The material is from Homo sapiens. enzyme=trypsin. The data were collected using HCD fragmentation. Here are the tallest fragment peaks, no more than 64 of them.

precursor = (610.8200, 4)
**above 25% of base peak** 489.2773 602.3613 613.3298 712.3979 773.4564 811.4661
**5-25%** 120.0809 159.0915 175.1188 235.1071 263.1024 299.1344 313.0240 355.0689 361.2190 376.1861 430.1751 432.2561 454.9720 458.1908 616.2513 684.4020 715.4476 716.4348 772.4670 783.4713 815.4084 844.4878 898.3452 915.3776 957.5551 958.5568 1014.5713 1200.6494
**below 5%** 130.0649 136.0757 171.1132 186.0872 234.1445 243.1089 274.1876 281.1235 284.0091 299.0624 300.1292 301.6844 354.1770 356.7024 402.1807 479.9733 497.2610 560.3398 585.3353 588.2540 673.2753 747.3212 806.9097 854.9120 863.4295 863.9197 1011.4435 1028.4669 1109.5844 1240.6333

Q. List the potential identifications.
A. VREVEVVPSNMWGGQGLLGASVR [90%]

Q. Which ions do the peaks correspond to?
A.
b2-NH3++ 120.08
imm(W) 159.09
int(GL) 171.11
y1 175.12
int(GQ) 186.09
int(GGQ) 243.11
y2 274.19
int(PSN-H2O) 281.12
int(PSN) 299.13
int(GGQG) 300.13
y6++ 301.68
b6++ 356.70
y3 361.22
int(PSNM) 430.18
y4 432.26
y5 489.28
y6-NH3 585.34
y6 602.36
b5 613.33
int(PSNMW) 616.25
int(PSNMWG) 673.28
a6 684.40
b6 712.40
y7 715.45
y8 772.47
a7 783.47
b7 811.47
y16++ 815.41
b16-NH3++ 854.91
b16++ 863.43
y10 957.56
y10 M+1 958.56
y11 1014.57
b10 1109.58
y12 1200.65
b11 1240.63

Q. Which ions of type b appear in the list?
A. b5, b6, b7, b10, b11 and b16.

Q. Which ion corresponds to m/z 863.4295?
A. m/z 863.4295, ion b16++, the first 16 residues (VREVEVVPSNMWGGQG), charge 2+.

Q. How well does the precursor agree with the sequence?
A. The expected m/z is 610.8246, making the error -7.5 ppm.